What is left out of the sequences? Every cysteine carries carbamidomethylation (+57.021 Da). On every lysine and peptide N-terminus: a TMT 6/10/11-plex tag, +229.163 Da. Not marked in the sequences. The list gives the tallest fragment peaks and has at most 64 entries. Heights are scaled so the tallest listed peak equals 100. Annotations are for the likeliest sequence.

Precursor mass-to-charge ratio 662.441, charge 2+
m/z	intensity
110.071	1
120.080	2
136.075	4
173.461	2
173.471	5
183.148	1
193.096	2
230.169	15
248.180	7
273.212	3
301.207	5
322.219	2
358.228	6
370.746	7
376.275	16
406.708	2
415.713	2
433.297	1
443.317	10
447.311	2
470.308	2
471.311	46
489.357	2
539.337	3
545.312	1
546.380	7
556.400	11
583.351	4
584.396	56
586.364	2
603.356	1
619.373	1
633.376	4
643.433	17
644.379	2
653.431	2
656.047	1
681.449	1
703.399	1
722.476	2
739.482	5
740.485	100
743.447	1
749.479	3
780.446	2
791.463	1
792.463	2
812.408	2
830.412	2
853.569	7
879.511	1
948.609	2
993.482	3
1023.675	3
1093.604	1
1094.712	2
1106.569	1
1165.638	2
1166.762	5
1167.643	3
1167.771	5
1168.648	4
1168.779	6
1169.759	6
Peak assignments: 376.28 y1, 489.36 y2, 546.38 y3, 643.43 y4, 322.22 y4++, 740.49 y5, 370.75 y5++, 853.57 y6, 1023.68 y8, 301.21 b1, 358.23 b2, 471.31 b3, 584.40 b4, 681.45 b5, 948.61 b8, 273.21 a1, 443.32 a3, 556.40 a4, 653.43 precursor-H2O++, 230.17 whole tag
Leading candidate: AGLIPPGIK
Probability: 0.99
Calculated mass: 1322.8692 Da; Intensity explained: 74%; Cleavages seen: 8 of 8; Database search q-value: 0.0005; Protein match: Putative dihydroorotate protein (CTHT_0037330, G0S7X5); Protein's organism: Chaetomium thermophilum; Stretches of unproven order: none

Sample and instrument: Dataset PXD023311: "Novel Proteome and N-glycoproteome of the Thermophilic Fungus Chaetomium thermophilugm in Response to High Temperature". Sample origin: Thermochaetoides thermophila. Protease for the digest: trypsin. Fragment spectra were generated by HCD and measured on Q Exactive Plus.